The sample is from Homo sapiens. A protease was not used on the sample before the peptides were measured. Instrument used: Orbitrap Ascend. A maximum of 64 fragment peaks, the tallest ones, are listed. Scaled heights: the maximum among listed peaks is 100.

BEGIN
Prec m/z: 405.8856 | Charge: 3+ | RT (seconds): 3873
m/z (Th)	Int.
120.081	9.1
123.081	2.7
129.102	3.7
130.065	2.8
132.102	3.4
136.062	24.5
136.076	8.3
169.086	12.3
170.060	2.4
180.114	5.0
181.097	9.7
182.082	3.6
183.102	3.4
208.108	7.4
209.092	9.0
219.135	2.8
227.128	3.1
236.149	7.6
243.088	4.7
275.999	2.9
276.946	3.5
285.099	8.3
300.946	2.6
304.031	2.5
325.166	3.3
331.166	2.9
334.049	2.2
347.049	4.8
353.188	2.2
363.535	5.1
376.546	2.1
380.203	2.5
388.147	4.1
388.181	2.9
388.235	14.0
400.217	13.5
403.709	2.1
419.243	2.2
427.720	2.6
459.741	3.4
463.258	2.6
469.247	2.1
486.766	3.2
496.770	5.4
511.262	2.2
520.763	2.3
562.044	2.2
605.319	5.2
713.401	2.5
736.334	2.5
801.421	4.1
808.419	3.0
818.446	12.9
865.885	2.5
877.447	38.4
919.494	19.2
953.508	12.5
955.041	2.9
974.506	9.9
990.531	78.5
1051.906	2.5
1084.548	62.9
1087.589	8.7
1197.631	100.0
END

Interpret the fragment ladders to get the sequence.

Since the precursor at m/z 405.8856 has charge 3+, its neutral mass is 1214.635 Da.

y series (read from the C-terminus; start 19.018, water plus a proton):
y1 132.102: +113.084 = L/I
y3 419.243: +287.141 = possibly M + R, or T + W
y4 605.319: +186.076 = W
y6 818.446: +213.127 = possibly G + R, or N + V
y7 919.494: +101.048 = T
y8 990.531: +71.037 = A
y9 1087.589: +97.058 = P
Taking the last y ion from MH+ leaves 128.05 = Q

Here is the b series, read from the N-terminus and starting from a proton (1.007):
b 953.508: +952.501 = an unassigned stretch
b 1084.548: +131.040 = M
The last b ion falls 113.08 short of MH+ minus water, which corresponds to L/I

The complement of y 419.243 lies 156.10 from b 953.508: R

Reading, N- to C-terminus: QPAT(213.127 Da)WRML (unresolved stretches are given as masses). Leu and Ile weigh the same, so both are written L.

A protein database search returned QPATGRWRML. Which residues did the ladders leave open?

The gap of 213.127 is GR, calculated 213.123.
The peptide's calculated mass is 1214.634 Da.

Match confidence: 99%
Peak labels: y(1) = 132.102, b(2)-H2O = 208.108, b(2)-NH3 = 209.092, y(3) = 419.243, y(8)-H2O^2 = 486.766, y(4) = 605.319, y(6)-NH3 = 801.421, y(6) = 818.446, y(7) = 919.494, b(8) = 953.508, y(8) = 990.531, b(9) = 1084.548, y(9) = 1087.589